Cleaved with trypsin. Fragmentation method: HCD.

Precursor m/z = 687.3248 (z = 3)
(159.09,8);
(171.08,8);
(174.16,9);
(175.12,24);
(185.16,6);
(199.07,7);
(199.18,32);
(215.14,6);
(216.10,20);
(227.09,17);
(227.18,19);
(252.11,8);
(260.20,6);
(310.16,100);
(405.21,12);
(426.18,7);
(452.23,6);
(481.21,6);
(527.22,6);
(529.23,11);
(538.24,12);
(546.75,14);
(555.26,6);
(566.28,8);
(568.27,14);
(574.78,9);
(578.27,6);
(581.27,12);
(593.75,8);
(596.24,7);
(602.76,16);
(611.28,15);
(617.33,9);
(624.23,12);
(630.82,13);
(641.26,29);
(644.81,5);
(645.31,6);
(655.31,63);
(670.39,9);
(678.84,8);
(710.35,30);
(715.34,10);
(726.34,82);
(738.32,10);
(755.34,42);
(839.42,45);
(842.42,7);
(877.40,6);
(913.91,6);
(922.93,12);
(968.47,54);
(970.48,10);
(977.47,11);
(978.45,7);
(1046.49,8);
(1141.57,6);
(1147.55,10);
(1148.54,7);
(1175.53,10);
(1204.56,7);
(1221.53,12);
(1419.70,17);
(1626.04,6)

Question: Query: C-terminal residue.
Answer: Arginine, symbol R.

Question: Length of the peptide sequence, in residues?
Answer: Number of residues: 16.

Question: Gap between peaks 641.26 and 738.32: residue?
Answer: The gap is 97.06, which matches proline (P), residue mass 97.05.

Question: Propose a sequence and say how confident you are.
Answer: TNSSHNPK[+226.0776]ELASYTER
How sure: 90%
Also possible: n/a

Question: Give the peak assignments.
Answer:
726.34 → y6
655.31 → y5
968.47 → y8
839.42 → y7
710.35 → y10^2
641.26 → b6
175.12 → y1
216.10 → b2
1419.70 → y10
602.76 → b9-17^2
611.28 → b9^2
546.75 → b8^2
568.27 → y4
538.24 → b8-17^2
405.21 → y3
581.27 → internal PK[+226.0776]E
1221.53 → b9
624.23 → b6-17
922.93 → y14^2
738.32 → b7
252.11 → internal HN
199.07 → b2-17
426.18 → internal NSSH
452.23 → internal PK[+226.0776]
527.22 → b5

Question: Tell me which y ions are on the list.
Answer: y1, y3, y4, y5, y6, y7, y8, y10 and y14.

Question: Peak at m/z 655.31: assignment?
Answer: Ion y5 is the peak at m/z 655.31: the last 5 residues (SYTER), charge 1+.